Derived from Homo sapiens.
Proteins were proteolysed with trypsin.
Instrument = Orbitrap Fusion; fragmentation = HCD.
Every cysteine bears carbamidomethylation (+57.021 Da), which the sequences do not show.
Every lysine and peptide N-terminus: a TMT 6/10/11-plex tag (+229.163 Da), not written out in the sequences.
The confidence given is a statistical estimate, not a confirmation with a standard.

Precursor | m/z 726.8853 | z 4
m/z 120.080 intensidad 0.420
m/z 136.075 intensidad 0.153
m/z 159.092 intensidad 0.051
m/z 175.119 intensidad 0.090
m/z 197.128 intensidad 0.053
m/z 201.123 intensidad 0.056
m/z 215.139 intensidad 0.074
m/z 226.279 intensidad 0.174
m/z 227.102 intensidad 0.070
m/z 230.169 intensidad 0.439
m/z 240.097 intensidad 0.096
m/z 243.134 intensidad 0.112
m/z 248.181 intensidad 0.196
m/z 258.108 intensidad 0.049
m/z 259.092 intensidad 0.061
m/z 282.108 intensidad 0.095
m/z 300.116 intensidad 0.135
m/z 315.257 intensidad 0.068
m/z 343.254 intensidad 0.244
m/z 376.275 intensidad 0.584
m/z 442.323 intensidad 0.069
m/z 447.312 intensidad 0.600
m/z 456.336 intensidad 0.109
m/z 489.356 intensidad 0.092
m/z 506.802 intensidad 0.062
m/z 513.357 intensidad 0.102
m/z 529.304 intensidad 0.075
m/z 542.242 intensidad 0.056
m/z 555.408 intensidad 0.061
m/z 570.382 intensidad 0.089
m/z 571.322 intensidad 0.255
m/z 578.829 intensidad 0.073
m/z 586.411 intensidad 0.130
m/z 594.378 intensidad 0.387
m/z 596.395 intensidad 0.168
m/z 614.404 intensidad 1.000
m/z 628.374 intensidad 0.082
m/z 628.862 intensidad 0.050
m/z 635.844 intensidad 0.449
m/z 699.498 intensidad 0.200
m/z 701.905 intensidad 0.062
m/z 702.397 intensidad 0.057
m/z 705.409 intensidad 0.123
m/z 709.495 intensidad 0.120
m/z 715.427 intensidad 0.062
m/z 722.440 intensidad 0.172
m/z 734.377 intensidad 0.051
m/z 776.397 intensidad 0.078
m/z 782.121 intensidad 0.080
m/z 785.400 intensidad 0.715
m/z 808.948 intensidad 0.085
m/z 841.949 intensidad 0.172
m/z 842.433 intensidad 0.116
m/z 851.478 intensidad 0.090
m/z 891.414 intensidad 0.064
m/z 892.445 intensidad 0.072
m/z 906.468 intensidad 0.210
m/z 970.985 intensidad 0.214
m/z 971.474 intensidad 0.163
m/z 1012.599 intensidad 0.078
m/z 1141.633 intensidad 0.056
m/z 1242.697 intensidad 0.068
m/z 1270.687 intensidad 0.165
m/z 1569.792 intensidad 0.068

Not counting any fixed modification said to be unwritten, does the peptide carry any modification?
Negative.

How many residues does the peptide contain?
The peptide is 21 residues long.

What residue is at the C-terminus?
Lysine (K).

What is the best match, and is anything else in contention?
RIDTPSLEEPSDLEELEQFAK
Certainty: almost certain, 99%
Competing matches: none in contention

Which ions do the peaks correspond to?
785.400 -> b12^2, 447.312 -> y2, 376.275 -> y1, 635.844 -> b9^2, 230.169 -> whole tag, 120.080 -> immonium F, 594.378 -> y3, 571.322 -> b8^2, 970.985 -> b15^2, 906.468 -> b14^2, 722.440 -> y4, 841.949 -> b13^2, 1270.687 -> b9, 300.116 -> PSD internal, 705.409 -> y4-NH3, 243.134 -> LE internal, 240.097 -> EQ-H2O internal, 282.108 -> PSD-H2O internal, 851.478 -> y5, 1012.599 -> b7, 776.397 -> b12-H2O^2, 215.139 -> LE-CO internal, 227.102 -> EP internal, 1569.792 -> b12, 506.802 -> b7^2, 715.427 -> b4, 259.092 -> EE internal, 201.123 -> SL internal, 1141.633 -> b8, 542.242 -> PSDLE internal, 258.108 -> EQ internal

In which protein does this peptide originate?
POU domain, class 2, transcription factor 1 (POU2F1, P14859), residues 273 to 293.

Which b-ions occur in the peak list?
b4, b7, b8, b9, b12, b13, b14 and b15.

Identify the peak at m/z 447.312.
The peak at m/z 447.312 belongs to y2, i.e. the last 2 residues (AK), charge 1+.